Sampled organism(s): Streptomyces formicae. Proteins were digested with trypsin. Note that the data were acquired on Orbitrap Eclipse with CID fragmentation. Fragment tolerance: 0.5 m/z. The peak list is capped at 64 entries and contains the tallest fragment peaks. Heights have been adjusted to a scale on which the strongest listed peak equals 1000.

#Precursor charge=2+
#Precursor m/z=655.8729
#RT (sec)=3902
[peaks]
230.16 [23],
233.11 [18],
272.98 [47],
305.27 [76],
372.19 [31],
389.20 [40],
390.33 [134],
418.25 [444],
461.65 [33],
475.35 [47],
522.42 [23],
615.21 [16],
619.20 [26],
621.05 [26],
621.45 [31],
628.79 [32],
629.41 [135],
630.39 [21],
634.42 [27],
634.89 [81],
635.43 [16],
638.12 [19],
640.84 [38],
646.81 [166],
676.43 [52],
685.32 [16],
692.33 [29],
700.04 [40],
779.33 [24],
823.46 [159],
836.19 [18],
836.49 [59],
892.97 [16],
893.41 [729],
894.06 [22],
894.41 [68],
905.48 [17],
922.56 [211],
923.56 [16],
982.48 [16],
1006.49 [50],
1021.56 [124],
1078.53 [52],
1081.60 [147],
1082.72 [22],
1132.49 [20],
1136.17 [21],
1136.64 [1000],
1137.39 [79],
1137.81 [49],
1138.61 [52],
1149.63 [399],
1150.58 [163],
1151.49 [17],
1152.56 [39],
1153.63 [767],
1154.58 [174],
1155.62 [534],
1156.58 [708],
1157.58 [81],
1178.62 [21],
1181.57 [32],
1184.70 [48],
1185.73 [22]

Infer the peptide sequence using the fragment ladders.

For precursor m/z 655.8729 and charge 2+: neutral mass 1309.731 Da.

y ladder as read from the C-terminus, with water plus a proton (19.018) as the base:
y? 389.20: +370.18 = a gap that this step does not resolve
y? 692.33: +303.13 = perhaps F + R, or M(+15.99) + R (order unknown)
y? 779.33: +87.00 = S
y? 836.49: +57.16 = G
y? 893.41: +56.92 = G
From the final y ion to the full peptide (MH+): 417.33 = L/I with the terminal +304.21

Take a proton (1.007) as the start and read the b series from the N-terminus:
b1 418.25: +417.24 = L/I with the terminal +304.21
b2 475.35: +57.10 = G
b? 676.43: +201.08 = perhaps N + S (order unknown)
b? 823.46: +147.03 = F
b? 922.56: +99.10 = V
b? 1021.56: +99.00 = V
b? 1136.64: +115.08 = D
Last b ion to whole peptide (MH+, less water): 156.09 = R

From b 676.43, y 692.33 and the neutral mass: 57.01 = G

Answer: the peptide is [TMTpro]-IGGSGFVVDR, with calculated mass 1309.731 Da. Note that the steps do not separate L from I.

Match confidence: 99%
Matched peaks: {"b9": 1136.64, "y9": 893.41, "b1": 418.25, "b7": 922.56, "precursor-H2O++": 646.81, "b6": 823.46, "a1": 390.33, "b8": 1021.56, "y8": 836.49, "b5": 676.43, "b2": 475.35, "y3": 389.20, "y3-NH3": 372.19, "y6": 692.33, "y7": 779.33, "b7 iso1": 923.56}